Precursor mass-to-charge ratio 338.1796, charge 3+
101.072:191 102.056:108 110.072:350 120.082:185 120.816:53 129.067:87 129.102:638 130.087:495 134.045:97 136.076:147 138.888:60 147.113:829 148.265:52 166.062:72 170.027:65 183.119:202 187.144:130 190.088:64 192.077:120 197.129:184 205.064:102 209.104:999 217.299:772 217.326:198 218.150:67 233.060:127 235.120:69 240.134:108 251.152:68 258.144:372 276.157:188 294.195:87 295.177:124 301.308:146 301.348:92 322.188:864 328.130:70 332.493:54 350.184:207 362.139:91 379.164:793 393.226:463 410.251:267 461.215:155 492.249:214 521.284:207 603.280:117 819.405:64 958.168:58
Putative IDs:
1. AHIAQLCEK | 0.99
Modifications: none; Monoisotopic mass: 1011.5172 Da; Matched intensity: 65%; Cleavages seen: 7 of 8; Neutral mass: 1011.517 Da
Assigned peaks:
101.072,imm Q
102.056,imm E
110.072,imm H
129.102,y1-H2O
130.087,y1-NH3
147.113,y1
190.088,y3²⁺
205.064,int CE-CO
209.104,b2
233.060,int CE
251.152,int HI
258.144,y2-H2O
276.157,y2
294.195,a3
322.188,b3
362.139,y3-NH3
379.164,y3
393.226,b4
492.249,y4
521.284,b5
603.280,y5-NH3

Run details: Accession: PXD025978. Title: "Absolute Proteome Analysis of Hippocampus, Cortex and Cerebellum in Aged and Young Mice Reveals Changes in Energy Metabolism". Organism(s): Mus musculus. The sample: strain: C57BL/10J; extract: SDS lysate, MED FASP LysC and trypsin digest. Digestion protease: trypsin. For these measurements the instrument was Q Exactive HF and fragmentation was done by HCD.